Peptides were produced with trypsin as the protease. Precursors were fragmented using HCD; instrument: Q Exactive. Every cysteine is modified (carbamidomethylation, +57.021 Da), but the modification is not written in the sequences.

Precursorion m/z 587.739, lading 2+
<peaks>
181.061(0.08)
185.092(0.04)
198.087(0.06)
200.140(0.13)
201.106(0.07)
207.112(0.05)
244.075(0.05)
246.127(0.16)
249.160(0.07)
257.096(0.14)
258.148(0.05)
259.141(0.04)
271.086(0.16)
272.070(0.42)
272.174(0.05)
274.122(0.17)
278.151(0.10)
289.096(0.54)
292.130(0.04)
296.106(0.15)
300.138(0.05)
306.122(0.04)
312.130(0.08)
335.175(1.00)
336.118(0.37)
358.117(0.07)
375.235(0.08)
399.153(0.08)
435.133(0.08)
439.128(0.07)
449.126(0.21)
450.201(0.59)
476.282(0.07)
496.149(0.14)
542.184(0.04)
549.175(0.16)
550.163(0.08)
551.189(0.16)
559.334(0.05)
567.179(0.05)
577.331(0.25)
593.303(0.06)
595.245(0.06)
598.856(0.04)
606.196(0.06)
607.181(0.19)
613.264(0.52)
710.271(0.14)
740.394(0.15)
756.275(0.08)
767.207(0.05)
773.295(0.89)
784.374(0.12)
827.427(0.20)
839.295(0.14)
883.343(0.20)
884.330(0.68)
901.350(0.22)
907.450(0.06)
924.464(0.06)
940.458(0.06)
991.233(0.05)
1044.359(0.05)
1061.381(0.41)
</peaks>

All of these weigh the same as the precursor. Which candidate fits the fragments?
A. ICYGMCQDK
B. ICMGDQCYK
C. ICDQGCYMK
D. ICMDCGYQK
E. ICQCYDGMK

E fits best. The b and y ion matches total 3 for A, 3 for B, 4 for C, 3 for D and 8 for E.

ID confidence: 99%
Peak identities: 246.127 a2, 274.122 b2, 278.151 y2, 289.096 int(CQ), 335.175 y3, 336.118 int(YDG), 439.128 int(CYD), 449.126 int(CQC), 450.201 y4, 496.149 int(CYDG), 613.264 y5, 756.275 y6-NH3, 773.295 y6, 883.343 y7-H2O, 884.330 y7-NH3, 901.350 y7, 1044.359 y8-NH3, 1061.381 y8